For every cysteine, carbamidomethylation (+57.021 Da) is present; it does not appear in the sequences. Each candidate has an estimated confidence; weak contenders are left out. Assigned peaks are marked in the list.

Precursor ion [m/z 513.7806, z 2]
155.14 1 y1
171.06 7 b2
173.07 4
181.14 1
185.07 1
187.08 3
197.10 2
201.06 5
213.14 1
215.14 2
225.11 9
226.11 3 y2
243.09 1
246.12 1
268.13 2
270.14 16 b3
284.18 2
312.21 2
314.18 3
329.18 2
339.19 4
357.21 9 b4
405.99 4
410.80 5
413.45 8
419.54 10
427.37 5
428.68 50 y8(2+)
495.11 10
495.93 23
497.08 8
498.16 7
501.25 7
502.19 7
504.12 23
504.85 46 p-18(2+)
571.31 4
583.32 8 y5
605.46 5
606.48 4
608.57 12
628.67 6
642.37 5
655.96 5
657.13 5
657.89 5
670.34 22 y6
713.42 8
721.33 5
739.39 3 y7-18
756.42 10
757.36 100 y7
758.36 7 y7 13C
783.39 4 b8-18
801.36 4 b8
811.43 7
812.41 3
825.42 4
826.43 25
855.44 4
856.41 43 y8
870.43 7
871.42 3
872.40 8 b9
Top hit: GLVSSDELAK(+8.01)
Confidence in the match: 99%
Elemental formula: C37[13C]6H75N9[15N]2O17 | Monoisotopic mass: 1025.5484 Da | Matched intensity: 53% | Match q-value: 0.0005 | Observed mass: 1025.547 Da

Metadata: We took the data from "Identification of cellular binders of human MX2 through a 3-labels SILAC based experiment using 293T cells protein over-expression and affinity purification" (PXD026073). The sample comes from Homo sapiens. The protein sample was treated with trypsin for digestion. Note that the instrument was LTQ Orbitrap Velos. The fragment scans are low resolution (about ±0.5 m/z).